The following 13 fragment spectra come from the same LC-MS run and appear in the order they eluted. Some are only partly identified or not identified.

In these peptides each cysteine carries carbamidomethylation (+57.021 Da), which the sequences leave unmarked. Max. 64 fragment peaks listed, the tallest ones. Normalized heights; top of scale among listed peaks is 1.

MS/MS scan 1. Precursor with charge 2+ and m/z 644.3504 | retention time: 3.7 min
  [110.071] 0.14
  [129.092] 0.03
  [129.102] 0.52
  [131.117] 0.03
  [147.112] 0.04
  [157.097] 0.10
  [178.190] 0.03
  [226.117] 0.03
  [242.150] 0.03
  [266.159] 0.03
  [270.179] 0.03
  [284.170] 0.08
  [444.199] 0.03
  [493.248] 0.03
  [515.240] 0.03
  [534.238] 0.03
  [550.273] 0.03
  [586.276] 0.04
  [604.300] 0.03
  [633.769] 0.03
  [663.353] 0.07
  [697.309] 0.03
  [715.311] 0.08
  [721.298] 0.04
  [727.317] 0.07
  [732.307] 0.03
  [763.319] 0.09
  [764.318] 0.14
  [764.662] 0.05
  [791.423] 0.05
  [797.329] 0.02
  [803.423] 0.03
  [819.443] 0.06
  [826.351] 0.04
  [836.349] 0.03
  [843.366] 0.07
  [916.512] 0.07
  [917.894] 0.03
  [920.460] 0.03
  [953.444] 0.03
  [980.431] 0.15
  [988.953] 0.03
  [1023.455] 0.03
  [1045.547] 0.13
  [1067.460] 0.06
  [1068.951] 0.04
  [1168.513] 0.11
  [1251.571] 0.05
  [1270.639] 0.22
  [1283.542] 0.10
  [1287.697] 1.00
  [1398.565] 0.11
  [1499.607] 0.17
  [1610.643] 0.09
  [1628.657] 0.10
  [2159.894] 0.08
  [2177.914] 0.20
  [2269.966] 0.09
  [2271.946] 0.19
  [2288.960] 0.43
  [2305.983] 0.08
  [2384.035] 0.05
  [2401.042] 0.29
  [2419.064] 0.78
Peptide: NKELEEELRK
Reliability: 0.90
Bonds covered: 5 of 9
Stretches of unproven order: N1-K2, E5-L8
Peak identities: {"129.102": "y1-H2O", "147.112": "y1", "226.117": "b2-NH3", "493.248": "b8++", "803.423": "y6", "916.512": "y7", "1045.547": "y8"}

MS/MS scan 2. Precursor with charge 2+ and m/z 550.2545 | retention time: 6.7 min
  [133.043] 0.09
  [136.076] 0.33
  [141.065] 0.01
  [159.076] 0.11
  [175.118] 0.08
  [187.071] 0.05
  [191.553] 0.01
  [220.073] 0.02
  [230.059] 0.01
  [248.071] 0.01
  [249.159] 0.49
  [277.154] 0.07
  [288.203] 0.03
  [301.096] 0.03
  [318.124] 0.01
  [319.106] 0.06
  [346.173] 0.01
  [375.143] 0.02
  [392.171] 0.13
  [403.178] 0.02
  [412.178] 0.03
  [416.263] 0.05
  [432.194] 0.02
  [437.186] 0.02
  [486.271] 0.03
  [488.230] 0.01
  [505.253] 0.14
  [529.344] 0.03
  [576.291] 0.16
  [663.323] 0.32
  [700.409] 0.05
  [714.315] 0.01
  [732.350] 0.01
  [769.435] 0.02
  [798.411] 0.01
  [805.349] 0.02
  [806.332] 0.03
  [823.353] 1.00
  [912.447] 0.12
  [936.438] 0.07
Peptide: YICSALGCR
Reliability: 0.99
Bonds covered: 7 of 8
Stretches of unproven order: G7-C8
Peak identities: {"133.043": "imm C(cam)", "136.076": "imm Y", "141.065": "int(SA-H2O)", "159.076": "int(SA)", "175.118": "y1", "220.073": "int(CS-CO)", "230.059": "int(CS-H2O)", "248.071": "int(CS)", "249.159": "a2", "277.154": "b2", "301.096": "int(CSA-H2O)", "318.124": "y2-NH3", "319.106": "int(CSA)", "375.143": "y3-NH3", "392.171": "y3", "403.178": "y7-H2O++", "412.178": "y7++", "437.186": "b3", "488.230": "y4-NH3", "505.253": "y4", "576.291": "y5", "663.323": "y6", "805.349": "y7-H2O", "806.332": "y7-NH3", "823.353": "y7", "936.438": "y8"}

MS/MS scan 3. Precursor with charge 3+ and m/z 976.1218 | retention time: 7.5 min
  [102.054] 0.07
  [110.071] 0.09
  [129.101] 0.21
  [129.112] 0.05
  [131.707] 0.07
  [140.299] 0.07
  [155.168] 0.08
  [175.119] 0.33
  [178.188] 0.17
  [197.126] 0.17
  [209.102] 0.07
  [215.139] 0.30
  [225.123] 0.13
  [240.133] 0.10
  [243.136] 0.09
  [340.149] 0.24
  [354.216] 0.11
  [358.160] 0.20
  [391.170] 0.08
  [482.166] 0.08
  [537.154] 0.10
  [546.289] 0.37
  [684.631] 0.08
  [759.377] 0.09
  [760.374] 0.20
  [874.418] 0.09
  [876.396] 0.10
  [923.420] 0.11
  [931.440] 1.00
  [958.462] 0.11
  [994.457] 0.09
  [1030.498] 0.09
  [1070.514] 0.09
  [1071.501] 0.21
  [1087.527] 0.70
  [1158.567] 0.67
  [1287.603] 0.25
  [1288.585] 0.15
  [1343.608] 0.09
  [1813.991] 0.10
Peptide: ELDVEEAHAASTEEKEAGVGNGTCAPVR
Reliability: 0.90
Bonds covered: 12 of 27
Stretches of unproven order: E1-L2, V4-H8, A10-K15, G22-V27
Peak identities: {"102.054": "a1", "110.071": "imm H", "129.112": "imm R", "175.119": "y1", "197.126": "int(PV)", "209.102": "int(AH)", "215.139": "a2", "225.123": "b2-H2O", "243.136": "b2", "340.149": "b3-H2O", "354.216": "y3-NH3", "358.160": "b3", "760.374": "y7", "874.418": "y8", "923.420": "b8", "931.440": "y9", "994.457": "b9", "1030.498": "y10", "1070.514": "y11-NH3", "1087.527": "y11", "1158.567": "y12", "1287.603": "y13"}

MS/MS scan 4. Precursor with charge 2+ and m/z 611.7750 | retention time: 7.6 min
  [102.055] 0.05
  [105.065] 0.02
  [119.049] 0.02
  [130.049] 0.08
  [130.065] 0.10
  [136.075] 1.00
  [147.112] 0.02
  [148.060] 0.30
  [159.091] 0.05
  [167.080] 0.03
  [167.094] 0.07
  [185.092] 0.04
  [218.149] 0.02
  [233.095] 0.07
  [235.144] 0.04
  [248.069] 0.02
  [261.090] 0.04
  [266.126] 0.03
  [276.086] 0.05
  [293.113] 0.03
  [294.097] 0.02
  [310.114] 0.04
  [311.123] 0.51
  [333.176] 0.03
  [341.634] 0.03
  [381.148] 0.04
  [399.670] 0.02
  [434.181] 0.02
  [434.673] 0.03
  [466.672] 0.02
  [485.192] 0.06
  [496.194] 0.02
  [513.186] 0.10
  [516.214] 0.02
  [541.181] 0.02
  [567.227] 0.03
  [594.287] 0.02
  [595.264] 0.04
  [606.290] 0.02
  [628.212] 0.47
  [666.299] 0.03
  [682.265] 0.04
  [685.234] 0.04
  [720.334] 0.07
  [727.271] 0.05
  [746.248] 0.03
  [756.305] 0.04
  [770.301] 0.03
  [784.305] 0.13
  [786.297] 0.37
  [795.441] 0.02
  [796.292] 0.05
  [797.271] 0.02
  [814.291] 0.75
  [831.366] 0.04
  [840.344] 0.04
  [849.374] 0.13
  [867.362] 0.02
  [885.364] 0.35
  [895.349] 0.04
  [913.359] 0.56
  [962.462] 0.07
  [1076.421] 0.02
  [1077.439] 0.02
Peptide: EMIENCLDAK
Reliability: 0.90
Bonds covered: 7 of 9
Stretches of unproven order: E1-M2, C6-L7
Peak identities: {"102.055": "a1", "147.112": "y1", "218.149": "y2", "233.095": "a2", "261.090": "b2", "333.176": "y3", "606.290": "y5", "720.334": "y6", "831.366": "y7-H2O", "849.374": "y7", "962.462": "y8", "1076.421": "b9"}

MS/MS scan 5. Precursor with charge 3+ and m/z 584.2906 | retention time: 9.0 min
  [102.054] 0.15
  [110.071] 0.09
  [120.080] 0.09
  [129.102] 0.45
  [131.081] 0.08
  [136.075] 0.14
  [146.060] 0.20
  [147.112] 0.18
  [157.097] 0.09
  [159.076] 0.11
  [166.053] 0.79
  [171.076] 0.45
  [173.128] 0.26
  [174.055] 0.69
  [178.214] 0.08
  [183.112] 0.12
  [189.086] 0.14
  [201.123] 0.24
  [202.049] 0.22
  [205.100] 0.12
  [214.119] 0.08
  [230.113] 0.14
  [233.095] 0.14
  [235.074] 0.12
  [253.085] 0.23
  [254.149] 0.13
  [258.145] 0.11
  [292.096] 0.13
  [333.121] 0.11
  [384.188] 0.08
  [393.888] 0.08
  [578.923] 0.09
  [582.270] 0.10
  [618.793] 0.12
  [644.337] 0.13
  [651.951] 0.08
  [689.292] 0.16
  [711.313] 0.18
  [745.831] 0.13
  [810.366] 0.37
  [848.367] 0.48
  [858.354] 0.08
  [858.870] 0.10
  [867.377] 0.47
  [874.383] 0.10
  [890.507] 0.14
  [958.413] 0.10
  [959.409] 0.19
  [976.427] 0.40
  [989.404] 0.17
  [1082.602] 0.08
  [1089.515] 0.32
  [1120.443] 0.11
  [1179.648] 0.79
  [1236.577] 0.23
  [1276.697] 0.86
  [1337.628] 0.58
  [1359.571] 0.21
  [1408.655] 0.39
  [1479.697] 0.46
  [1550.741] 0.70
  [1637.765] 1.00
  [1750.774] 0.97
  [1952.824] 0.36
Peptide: ISAAATFIQHECFQK
Reliability: 0.99
Bonds covered: 12 of 14
Stretches of unproven order: C12-Q14
Peak identities: {"102.054": "imm E", "110.071": "imm H", "120.080": "imm F", "129.102": "y1-H2O", "147.112": "y1", "173.128": "a2", "183.112": "b2-H2O", "201.123": "b2", "214.119": "int(AAA)", "230.113": "int(SAA)", "254.149": "b3-H2O", "258.145": "y2-NH3", "582.270": "y4", "618.793": "y9++", "644.337": "b7-H2O", "711.313": "y5", "848.367": "y6", "958.413": "y7-H2O", "959.409": "y7-NH3", "976.427": "y7", "1089.515": "y8", "1236.577": "y9", "1337.628": "y10", "1408.655": "y11", "1479.697": "y12", "1550.741": "y13", "1637.765": "y14"}

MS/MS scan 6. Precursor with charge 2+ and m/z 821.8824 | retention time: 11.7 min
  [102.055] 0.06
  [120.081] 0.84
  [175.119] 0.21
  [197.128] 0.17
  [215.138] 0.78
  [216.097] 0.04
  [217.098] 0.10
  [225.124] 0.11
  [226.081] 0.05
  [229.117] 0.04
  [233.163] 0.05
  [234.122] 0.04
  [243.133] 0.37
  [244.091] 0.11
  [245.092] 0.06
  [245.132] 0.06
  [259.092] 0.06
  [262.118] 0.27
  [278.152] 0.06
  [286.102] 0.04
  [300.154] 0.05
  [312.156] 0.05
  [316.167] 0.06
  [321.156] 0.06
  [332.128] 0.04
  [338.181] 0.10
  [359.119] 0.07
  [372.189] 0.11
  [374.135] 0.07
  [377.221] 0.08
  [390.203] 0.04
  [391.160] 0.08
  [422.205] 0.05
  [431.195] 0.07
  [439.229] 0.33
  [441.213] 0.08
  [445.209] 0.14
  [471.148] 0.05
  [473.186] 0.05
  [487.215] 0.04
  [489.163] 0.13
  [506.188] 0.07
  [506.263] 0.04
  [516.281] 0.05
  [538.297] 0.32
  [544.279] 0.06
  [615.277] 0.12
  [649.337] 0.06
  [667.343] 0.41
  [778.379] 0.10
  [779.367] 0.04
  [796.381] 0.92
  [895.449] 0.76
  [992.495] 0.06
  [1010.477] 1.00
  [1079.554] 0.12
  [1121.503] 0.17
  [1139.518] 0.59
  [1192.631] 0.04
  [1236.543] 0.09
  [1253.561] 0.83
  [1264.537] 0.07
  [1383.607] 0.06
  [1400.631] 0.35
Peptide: ELFNEDVEEVTYR
Reliability: 0.99
Bonds covered: 11 of 12
Stretches of unproven order: E1-L2
Peak identities: {"102.055": "a1", "120.081": "imm F", "175.119": "y1", "215.138": "a2", "216.097": "int(NE-CO)", "225.124": "b2-H2O", "226.081": "int(NE-H2O)", "229.117": "int(VE)", "234.122": "int(FN-CO)", "243.133": "b2", "244.091": "int(NE)", "259.092": "int(EE)", "262.118": "int(FN)", "321.156": "y2-NH3", "338.181": "y2", "359.119": "int(NED)", "372.189": "b3-H2O", "390.203": "b3", "391.160": "int(FNE)", "422.205": "y3-NH3", "439.229": "y3", "473.186": "int(EDVE)", "487.215": "b4-NH3", "506.188": "int(FNED)", "538.297": "y4", "615.277": "b5-H2O", "667.343": "y5", "796.381": "y6", "895.449": "y7", "1010.477": "y8", "1121.503": "y9-H2O", "1139.518": "y9", "1236.543": "y10-NH3", "1253.561": "y10", "1383.607": "y11-NH3", "1400.631": "y11"}

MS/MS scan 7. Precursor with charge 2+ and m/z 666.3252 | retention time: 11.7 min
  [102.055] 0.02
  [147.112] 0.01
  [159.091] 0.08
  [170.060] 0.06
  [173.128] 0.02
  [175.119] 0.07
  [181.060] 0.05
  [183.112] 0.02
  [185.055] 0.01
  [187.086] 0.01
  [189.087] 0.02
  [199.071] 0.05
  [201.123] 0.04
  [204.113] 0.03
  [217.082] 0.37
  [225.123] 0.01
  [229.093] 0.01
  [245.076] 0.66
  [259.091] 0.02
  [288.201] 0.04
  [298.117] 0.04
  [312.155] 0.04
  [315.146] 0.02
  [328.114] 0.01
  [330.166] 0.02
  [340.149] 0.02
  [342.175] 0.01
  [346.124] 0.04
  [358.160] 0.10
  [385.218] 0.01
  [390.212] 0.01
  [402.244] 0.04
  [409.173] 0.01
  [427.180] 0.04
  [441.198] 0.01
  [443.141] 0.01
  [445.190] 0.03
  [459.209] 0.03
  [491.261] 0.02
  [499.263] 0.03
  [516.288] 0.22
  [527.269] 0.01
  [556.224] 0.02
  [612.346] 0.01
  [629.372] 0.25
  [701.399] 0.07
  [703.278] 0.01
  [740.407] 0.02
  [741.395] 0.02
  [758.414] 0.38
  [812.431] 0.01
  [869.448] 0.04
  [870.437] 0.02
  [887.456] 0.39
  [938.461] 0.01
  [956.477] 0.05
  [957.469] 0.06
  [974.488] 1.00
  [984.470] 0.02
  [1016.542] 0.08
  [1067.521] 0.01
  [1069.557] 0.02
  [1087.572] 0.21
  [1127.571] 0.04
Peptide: DELSEEINNLR
Reliability: 0.80
Other candidates: EDLSEEINNLR (0.05)
Peak identities for the first candidate: {"102.055": "imm E", "173.128": "int(LS-CO)", "175.119": "y1", "183.112": "int(LS-H2O)", "201.123": "int(LS)", "217.082": "a2", "229.093": "int(NN)", "245.076": "b2", "259.091": "int(EE)", "288.201": "y2", "328.114": "int(SEE-H2O)", "330.166": "a3", "340.149": "b3-H2O", "342.175": "int(INN)", "346.124": "int(SEE)", "358.160": "b3", "385.218": "y3-NH3", "402.244": "y3", "427.180": "b4-H2O", "445.190": "b4", "459.209": "int(ELSE)", "499.263": "y4-NH3", "516.288": "y4", "556.224": "b5-H2O", "612.346": "y5-NH3", "629.372": "y5", "703.278": "b6", "740.407": "y6-H2O", "758.414": "y6", "869.448": "y7-H2O", "870.437": "y7-NH3", "887.456": "y7", "956.477": "y8-H2O", "957.469": "y8-NH3", "974.488": "y8", "1069.557": "y9-H2O", "1087.572": "y9"}

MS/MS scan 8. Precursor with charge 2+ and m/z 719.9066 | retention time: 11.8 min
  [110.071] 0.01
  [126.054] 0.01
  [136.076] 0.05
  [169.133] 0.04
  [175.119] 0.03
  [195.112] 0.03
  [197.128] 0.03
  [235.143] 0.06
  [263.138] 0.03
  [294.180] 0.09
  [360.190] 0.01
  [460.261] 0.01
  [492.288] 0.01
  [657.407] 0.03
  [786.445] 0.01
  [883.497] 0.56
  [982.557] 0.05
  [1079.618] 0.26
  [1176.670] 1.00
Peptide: VYPPVPEQLQLR
Reliability: 0.99
Bonds covered: 7 of 11
Stretches of unproven order: V1-Y2, Q8-L11
Peak identities: {"136.076": "imm Y", "169.133": "int(PV-CO)", "175.119": "y1", "195.112": "int(PP)", "197.128": "int(PV)", "235.143": "a2", "263.138": "b2", "294.180": "int(PPV)", "360.190": "b3", "657.407": "y5", "786.445": "y6", "883.497": "y7", "982.557": "y8", "1079.618": "y9", "1176.670": "y10"}

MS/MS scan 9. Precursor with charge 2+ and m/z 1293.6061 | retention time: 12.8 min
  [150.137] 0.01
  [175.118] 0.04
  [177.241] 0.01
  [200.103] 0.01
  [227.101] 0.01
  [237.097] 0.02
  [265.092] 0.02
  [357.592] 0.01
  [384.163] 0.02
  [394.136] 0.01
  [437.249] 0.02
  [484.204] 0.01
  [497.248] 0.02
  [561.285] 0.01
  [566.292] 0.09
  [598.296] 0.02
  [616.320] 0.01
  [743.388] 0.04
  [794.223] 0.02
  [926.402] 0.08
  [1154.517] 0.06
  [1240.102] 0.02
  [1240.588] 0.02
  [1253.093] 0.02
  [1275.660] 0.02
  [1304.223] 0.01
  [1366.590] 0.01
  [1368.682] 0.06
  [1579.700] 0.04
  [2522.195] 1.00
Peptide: AAGLATMISTM(ox)RPDIDNMDEYVR
Reliability: 0.85
Bonds covered: 7 of 22
Stretches of unproven order: A1-G3, L4-R12, P13-D14, I15-D16, N17-D19, Y21-V22
Peak identities: {"175.118": "y1", "200.103": "b3", "437.249": "y3", "566.292": "y4", "598.296": "b7-H2O", "926.402": "y7", "1154.517": "y9", "1366.590": "y11", "1368.682": "b14-CH4SO"}

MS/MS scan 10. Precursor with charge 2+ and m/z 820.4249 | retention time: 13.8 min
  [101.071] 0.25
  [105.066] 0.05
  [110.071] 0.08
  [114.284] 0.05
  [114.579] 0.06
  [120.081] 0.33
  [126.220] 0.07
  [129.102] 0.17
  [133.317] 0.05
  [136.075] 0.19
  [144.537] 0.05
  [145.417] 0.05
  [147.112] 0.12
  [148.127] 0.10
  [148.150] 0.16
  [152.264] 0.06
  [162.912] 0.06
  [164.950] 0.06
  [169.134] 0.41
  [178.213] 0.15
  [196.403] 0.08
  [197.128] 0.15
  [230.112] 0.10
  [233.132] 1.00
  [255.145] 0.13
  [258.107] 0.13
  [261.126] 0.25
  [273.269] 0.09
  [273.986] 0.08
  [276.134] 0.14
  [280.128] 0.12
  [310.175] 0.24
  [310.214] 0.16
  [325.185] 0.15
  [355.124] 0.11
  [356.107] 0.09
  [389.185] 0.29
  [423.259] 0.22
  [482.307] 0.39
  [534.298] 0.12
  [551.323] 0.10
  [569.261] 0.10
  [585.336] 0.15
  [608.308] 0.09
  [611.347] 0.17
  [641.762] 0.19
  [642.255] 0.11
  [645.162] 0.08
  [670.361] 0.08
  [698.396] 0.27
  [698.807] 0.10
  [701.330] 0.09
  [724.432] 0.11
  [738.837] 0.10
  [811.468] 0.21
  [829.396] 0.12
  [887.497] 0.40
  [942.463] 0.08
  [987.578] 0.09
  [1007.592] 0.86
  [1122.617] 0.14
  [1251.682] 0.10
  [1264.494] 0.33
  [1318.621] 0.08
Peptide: M(ox)LQEDPVLFQLYK
Reliability: 0.99
Bonds covered: 10 of 12
Stretches of unproven order: M1-L2, P6-V7
Peak identities: {"101.071": "imm Q", "120.081": "imm F", "129.102": "y1-H2O", "136.075": "imm Y", "147.112": "y1", "197.128": "b2-CH4SO", "230.112": "int(QE-CO)", "233.132": "a2", "258.107": "int(QE)", "261.126": "b2", "276.134": "int(FQ)", "310.175": "y2", "310.214": "int(PVL)", "325.185": "b3-CH4SO", "389.185": "b3", "423.259": "y3", "534.298": "y4-NH3", "551.323": "y4", "585.336": "int(PVLFQ)", "811.468": "y6", "942.463": "b8", "1007.592": "y8", "1122.617": "y9"}

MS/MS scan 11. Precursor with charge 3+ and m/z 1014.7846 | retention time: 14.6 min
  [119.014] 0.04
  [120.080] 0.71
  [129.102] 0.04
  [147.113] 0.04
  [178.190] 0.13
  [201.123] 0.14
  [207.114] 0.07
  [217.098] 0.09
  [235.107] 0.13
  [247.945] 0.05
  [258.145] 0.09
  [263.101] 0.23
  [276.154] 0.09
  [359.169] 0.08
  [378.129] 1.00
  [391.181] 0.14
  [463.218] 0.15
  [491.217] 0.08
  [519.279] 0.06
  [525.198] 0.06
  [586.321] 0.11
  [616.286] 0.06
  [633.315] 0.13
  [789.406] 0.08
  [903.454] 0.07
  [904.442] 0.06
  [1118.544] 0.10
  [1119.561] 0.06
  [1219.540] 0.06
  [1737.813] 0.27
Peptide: FDDIFGSSFSSDPFNFNSQNGVNKDEK
Reliability: 0.90
Bonds covered: 12 of 26
Stretches of unproven order: F1-D2, F5-D12, P13-N17, S18-Q19, G21-V22
Peak identities: {"120.080": "imm F", "129.102": "y1-H2O", "147.113": "y1", "235.107": "a2", "258.145": "y2-H2O", "263.101": "b2", "276.154": "y2", "359.169": "int(PFN)", "378.129": "b3", "391.181": "y3", "463.218": "a4", "491.217": "b4", "519.279": "y4", "616.286": "y5-NH3", "633.315": "y5", "789.406": "y7", "903.454": "y8", "1118.544": "y10", "1737.813": "y15"}

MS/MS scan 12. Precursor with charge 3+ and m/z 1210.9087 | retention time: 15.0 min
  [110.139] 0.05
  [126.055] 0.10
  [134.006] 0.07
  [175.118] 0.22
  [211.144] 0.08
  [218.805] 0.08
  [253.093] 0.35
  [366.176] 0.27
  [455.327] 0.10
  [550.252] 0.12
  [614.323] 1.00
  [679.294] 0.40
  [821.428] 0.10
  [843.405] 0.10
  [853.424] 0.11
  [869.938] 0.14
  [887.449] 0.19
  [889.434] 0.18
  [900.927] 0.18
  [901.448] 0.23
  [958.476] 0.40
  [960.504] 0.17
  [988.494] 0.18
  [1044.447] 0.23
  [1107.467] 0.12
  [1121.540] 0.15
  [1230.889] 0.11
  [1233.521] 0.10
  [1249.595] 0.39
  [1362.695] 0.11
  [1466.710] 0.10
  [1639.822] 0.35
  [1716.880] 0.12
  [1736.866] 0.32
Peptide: DHLPPPEEEPLVLM(ox)CGPPPM(ox)IQYACLPNLDR
Reliability: 0.90
Bonds covered: 9 of 30
Stretches of unproven order: D1-H2, P4-M20, C25-L26, P27-D30
Peak identities: {"175.118": "y1", "211.144": "int(LP)", "253.093": "b2", "366.176": "b3", "550.252": "int(PPPEE)", "614.323": "y5", "679.294": "int(PPPEEE)", "843.405": "y14-H2O++", "887.449": "y7", "958.476": "y8", "1121.540": "y9", "1249.595": "y10", "1362.695": "y11", "1639.822": "y14-CH4SO", "1736.866": "y15-CH4SO"}

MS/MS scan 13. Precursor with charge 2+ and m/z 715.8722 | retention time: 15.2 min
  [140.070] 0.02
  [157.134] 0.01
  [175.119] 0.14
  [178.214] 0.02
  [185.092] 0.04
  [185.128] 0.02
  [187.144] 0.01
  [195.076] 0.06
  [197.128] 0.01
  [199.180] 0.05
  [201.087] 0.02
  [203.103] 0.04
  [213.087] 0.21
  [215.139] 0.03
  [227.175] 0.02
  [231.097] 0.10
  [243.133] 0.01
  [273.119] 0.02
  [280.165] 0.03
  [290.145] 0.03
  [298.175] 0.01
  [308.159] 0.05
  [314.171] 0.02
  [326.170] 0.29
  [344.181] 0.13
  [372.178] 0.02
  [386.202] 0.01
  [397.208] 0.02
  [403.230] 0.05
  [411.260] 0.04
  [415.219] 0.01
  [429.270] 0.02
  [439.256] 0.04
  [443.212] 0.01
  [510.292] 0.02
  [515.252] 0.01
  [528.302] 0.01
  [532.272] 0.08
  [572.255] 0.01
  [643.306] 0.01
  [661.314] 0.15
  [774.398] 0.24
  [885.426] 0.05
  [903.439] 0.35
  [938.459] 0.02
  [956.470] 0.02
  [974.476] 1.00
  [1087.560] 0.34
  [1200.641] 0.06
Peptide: ETLIAEIEELDR
Reliability: 0.99
Bonds covered: 10 of 11
Stretches of unproven order: E1-T2
Peak identities: {"157.134": "int(IA-CO)", "175.119": "y1", "185.128": "int(IA)", "187.144": "int(TL-CO)", "197.128": "int(TL-H2O)", "199.180": "int(LI-CO)", "201.087": "int(AE)", "203.103": "a2", "213.087": "b2-H2O", "215.139": "int(TL)", "227.175": "int(LI)", "231.097": "b2", "243.133": "int(EI)", "273.119": "y2-NH3", "290.145": "y2", "314.171": "int(IAE)", "326.170": "b3-H2O", "344.181": "b3", "372.178": "int(EIE)", "386.202": "y3-NH3", "403.230": "y3", "439.256": "b4-H2O", "443.212": "int(AEIE)", "510.292": "b5-H2O", "528.302": "b5", "532.272": "y4", "643.306": "y5-H2O", "661.314": "y5", "774.398": "y6", "885.426": "y7-H2O", "903.439": "y7", "956.470": "y8-H2O", "974.476": "y8", "1087.560": "y9", "1200.641": "y10"}

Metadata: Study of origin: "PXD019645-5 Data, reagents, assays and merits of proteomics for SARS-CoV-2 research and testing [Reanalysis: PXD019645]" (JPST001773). Peptides were produced with trypsin as the protease. Measurements were performed with Orbitrap Fusion Lumos as the instrument.